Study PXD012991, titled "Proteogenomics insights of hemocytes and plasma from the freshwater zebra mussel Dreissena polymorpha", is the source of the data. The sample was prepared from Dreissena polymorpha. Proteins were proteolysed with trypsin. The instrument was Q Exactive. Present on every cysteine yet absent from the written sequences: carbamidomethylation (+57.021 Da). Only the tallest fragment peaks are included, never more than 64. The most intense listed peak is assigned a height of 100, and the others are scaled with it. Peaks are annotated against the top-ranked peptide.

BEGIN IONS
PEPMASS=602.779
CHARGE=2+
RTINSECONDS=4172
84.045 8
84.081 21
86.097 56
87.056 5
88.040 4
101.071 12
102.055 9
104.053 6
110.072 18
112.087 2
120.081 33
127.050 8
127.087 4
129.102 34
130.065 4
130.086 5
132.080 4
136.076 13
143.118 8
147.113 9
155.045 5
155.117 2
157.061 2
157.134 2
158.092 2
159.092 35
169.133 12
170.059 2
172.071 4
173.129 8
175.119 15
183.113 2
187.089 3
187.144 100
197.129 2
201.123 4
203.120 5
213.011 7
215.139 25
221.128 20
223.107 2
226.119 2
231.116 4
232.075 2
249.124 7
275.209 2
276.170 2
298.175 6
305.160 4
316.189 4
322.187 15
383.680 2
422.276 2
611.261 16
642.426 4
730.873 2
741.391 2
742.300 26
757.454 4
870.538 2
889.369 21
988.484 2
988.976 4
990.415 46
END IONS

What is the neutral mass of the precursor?
Applying (m/z − 1.00728) × 2 yields 1203.543 Da.

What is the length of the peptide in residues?
Residue count: 9.

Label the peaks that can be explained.
a2	187.144
immonium L/I	86.097
y7	990.415
immonium F	120.081
y5	742.300
b2	215.139
y6	889.369
int. TF-CO	221.128
y4	611.261
y2	322.187
y1	175.119
immonium E	102.055
immonium E-H2O	84.045
int. TF	249.124
b3-H2O	298.175
immonium M	104.053
b3	316.189
y2-NH3	305.160
b2-H2O	197.129
y1-NH3	158.092
immonium R-NH3	112.087

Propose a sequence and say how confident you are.
TLTFMCEFR (confidence 99%)